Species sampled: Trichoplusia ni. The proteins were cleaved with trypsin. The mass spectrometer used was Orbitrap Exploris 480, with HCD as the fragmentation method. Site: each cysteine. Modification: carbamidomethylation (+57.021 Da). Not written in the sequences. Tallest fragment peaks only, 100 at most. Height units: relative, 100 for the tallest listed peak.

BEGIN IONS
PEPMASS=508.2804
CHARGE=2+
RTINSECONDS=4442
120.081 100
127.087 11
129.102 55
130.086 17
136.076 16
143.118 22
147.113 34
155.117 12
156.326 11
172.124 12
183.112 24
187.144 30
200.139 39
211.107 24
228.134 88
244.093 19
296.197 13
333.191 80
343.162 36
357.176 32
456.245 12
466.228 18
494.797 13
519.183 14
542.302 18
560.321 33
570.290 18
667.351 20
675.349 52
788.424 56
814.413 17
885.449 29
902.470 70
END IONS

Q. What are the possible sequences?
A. INIDQVWK (secure)

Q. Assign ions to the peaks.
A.
| m/z | ion |
|---|---|
| 129.102 | y1-H2O |
| 130.086 | y1-NH3 |
| 147.113 | y1 |
| 200.139 | a2 |
| 211.107 | b2-NH3 |
| 228.134 | b2 |
| 244.093 | internal DQ |
| 333.191 | y2 |
| 343.162 | internal NID |
| 357.176 | internal IDQ |
| 456.245 | b4 |
| 560.321 | y4 |
| 675.349 | y5 |
| 788.424 | y6 |
| 885.449 | y7-NH3 |
| 902.470 | y7 |

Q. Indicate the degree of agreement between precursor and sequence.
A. -3.5 ppm, based on a calculated m/z of 508.2822.